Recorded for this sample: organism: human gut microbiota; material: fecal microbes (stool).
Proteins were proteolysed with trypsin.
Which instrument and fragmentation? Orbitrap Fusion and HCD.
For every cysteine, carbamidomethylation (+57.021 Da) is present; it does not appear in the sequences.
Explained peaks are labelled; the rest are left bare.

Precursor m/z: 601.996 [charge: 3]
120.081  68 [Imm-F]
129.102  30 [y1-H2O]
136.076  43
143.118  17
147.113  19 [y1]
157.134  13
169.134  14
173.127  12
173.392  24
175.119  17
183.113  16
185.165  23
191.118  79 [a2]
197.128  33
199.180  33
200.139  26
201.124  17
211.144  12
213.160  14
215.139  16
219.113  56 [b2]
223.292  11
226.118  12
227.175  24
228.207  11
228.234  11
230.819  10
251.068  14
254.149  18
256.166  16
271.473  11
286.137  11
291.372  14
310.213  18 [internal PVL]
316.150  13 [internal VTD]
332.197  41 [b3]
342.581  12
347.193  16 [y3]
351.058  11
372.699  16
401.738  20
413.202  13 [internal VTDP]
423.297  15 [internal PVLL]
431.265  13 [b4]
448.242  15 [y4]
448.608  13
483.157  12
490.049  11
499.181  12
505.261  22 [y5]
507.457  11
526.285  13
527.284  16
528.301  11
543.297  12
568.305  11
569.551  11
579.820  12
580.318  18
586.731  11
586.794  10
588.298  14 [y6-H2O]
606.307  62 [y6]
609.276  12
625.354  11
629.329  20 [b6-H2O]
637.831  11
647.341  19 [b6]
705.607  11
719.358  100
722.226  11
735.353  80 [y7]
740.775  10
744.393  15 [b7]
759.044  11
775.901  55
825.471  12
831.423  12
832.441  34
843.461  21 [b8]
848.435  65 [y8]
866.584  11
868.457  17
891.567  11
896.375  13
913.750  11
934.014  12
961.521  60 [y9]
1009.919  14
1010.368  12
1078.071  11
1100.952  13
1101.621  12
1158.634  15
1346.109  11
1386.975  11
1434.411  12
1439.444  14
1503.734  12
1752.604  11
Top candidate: AFIVTDPVLLETGTAEK (0.99)
PTMs: none | Chemical formula: C82H134N18O27 | Calculated mass: 1802.9666 Da | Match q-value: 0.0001 | Stretches of unproven order: A1-F2, T5-D6, A15-E16